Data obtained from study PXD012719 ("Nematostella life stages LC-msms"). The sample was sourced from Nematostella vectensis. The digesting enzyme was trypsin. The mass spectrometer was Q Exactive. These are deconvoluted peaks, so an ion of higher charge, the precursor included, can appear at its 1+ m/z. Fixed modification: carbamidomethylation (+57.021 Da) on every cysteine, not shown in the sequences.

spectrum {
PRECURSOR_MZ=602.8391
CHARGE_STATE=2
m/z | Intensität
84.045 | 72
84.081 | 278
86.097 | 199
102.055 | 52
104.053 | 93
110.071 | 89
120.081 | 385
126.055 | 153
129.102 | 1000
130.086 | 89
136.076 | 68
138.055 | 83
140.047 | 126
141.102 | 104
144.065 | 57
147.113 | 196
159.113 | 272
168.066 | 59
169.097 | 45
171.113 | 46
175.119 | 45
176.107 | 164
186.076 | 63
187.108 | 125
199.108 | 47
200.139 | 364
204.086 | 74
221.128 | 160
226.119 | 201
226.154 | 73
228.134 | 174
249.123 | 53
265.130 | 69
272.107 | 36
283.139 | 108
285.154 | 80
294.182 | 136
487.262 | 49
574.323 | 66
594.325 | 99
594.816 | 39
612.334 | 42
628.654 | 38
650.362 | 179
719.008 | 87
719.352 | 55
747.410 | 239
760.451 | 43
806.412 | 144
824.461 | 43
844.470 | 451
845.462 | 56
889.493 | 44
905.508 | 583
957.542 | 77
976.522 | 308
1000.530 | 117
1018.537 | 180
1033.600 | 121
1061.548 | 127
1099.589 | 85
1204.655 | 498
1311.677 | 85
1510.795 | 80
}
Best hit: GNKPTNSIVFK, probability 99%
Theoretical neutral mass: 1203.6612 Da | Error: +2.1 ppm | Explained intensity: 35% | From protein: Glucose-6-phosphate isomerase (NEMVEDRAFT_v1g189712, A7SGU1) | Measured neutral mass: 1203.664 Da
What each peak is:
  147.113 y1 +K
  294.182 y2 +F
  905.508 y8
  1033.600 y9 +K
  574.323 y10^2 +N
  129.102 y1-18
  130.086 y1-17
  283.139 b3-17
  594.325 precursor-17^2
  612.334 int. PTNSIV
  84.081 imm. K-17
  86.097 imm. L/I
  120.081 imm. F